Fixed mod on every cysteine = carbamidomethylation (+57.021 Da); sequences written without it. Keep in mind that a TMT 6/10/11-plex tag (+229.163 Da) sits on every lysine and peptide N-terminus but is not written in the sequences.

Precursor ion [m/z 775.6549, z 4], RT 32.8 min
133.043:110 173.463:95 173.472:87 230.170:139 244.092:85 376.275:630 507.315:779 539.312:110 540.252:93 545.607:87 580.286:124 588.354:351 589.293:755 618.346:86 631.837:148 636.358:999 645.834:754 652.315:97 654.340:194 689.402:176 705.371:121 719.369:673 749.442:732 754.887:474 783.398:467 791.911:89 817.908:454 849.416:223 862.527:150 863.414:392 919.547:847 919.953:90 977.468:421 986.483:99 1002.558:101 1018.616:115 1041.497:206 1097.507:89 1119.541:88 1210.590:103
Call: TAHN(deam)GHTIDIFAGCLDQVGLLEMK, 98%
Modified residues: deamidation on N4
Molecular formula: C130[13C]8H221N33[15N]2O41S2
Backbone bonds with an ion: 17 of 23
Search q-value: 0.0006
Observed mass: 3098.590 Da
Order not shown by the fragments: T1-H3, G5-D9
Ion assignments:
133.043 imm(C(cam))
230.170 cleaved tag
244.092 int(DQ)
376.275 y1
507.315 y2
539.312 b3
580.286 b9-H2O++
589.293 b9++
618.346 y3-H2O
636.358 y3
645.834 b10++
654.340 b4
719.369 b11++
749.442 y4
754.887 b12++
783.398 b13++
862.527 y5
863.414 b14++
919.547 y6
919.953 b15++
977.468 b16++
1018.616 y7
1041.497 b17++
1119.541 b19++

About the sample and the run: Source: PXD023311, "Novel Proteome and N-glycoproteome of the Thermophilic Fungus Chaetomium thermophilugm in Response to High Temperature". Derived from Thermochaetoides thermophila. Conditions of this sample: strain: CGMCC 3.17990; material: mycelium; medium: CCM medium; time: 3 days growth; temperature: 30, 50 and 55 °C mixed in one TMT set; fraction: 3. Enzyme used for proteolysis: trypsin. The fragmentation method was HCD, and the measurements were made on Q Exactive Plus.